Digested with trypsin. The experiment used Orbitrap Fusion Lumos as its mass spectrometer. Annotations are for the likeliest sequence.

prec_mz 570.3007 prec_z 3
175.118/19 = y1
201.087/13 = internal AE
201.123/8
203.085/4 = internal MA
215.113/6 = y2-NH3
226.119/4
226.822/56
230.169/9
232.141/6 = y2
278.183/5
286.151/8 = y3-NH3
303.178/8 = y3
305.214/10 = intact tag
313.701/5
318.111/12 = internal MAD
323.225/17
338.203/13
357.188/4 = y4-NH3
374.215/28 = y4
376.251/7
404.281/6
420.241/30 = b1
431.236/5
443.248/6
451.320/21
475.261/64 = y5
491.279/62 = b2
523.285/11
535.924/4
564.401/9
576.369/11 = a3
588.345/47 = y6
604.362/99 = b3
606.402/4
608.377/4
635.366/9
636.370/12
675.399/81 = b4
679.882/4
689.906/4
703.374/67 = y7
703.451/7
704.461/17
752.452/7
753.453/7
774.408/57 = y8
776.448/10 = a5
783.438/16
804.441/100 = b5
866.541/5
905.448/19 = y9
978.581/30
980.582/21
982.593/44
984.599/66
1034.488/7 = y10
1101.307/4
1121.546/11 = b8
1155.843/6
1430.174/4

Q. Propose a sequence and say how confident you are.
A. (+304.21)-DALAEMADITAAGR (0.99)

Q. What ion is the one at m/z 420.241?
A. Peak at m/z 420.241, assigned b1: the first residue (D), charge 1+.